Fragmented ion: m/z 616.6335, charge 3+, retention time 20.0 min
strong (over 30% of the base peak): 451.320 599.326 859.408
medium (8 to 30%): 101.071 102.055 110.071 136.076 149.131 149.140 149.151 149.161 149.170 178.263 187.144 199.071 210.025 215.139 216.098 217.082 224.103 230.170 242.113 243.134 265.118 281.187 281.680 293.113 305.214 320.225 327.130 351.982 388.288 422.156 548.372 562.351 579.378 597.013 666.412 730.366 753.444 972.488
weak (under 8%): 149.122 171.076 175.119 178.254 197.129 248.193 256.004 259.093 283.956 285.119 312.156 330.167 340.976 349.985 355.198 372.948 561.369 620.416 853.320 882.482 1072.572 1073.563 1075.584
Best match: YEESQSELESSQK(+304.21) - very high, 99%
Modifications: a TMTpro tag on K13; Precursor mass error: +1.6 ppm; Share of listed intensity explained: 39%; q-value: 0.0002; Measured neutral mass: 1846.879 Da; Residues whose order the peaks leave open: Y1-E2, S4-E7
Assigned peaks: 451.32 -> y1, 293.11 -> b2, 562.35 -> y2-NH3, 579.38 -> y2, 136.08 -> Imm-Y, 753.44 -> y4, 666.41 -> y3, 265.12 -> a2, 102.06 -> Imm-E, 305.21 -> cleaved tag, 422.16 -> b3, 281.68 -> y2-NH3^2, 101.07 -> Imm-Q, 853.32 -> b7, 882.48 -> y5, 312.16 -> int. SEL-H2O, 330.17 -> int. SEL, 561.37 -> y2-H2O

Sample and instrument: This sample is of Mus musculus origin. Sample conditions: material: heart. The protein sample was treated with trypsin for digestion. Instrument used: Orbitrap Fusion Lumos. Fragmentation used: HCD.